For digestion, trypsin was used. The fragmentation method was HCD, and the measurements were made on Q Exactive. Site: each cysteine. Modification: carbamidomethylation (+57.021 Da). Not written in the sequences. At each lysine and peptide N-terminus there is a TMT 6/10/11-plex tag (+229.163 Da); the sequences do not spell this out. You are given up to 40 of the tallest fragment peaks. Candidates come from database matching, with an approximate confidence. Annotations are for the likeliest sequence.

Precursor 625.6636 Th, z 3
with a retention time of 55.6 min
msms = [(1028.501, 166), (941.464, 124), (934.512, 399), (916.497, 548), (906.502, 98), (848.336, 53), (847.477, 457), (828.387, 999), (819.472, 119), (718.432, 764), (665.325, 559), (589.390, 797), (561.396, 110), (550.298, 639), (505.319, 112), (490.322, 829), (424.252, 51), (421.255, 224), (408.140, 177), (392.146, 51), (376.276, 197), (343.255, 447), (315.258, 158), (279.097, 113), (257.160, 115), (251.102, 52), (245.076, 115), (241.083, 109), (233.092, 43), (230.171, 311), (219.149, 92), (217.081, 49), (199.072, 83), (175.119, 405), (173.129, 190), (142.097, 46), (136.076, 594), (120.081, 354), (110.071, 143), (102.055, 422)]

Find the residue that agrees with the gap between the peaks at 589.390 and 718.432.
It works out to 129.042, which fits glutamate (E) (residue mass 129.043).

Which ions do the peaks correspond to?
[(175.119, "y_1 +R"), (421.255, "y_3 +FV"), (550.298, "y_4 +E"), (665.325, "y_5 +D"), (828.387, "y_6 +Y"), (941.464, "y_7 +I"), (1028.501, "y_8 +S"), (343.255, "b_1 +I"), (490.322, "b_2 +F"), (589.390, "b_3 +V"), (718.432, "b_4 +E"), (847.477, "b_5 +E"), (934.512, "b_6 +S"), (257.160, "y_2-NH3"), (916.497, "b_6-H2O"), (315.258, "a_1"), (561.396, "a_3"), (199.072, "internal ES-H2O"), (217.081, "internal ES"), (245.076, "internal DE"), (251.102, "internal YD-CO"), (279.097, "internal YD"), (392.146, "internal DEF"), (408.140, "internal YDE"), (102.055, "immonium E"), (120.081, "immonium F"), (136.076, "immonium Y"), (230.171, "whole tag")]

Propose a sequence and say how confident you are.
IFVEESIYDEFVR (99%)

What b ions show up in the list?
b1, b2, b3, b4, b5 and b6.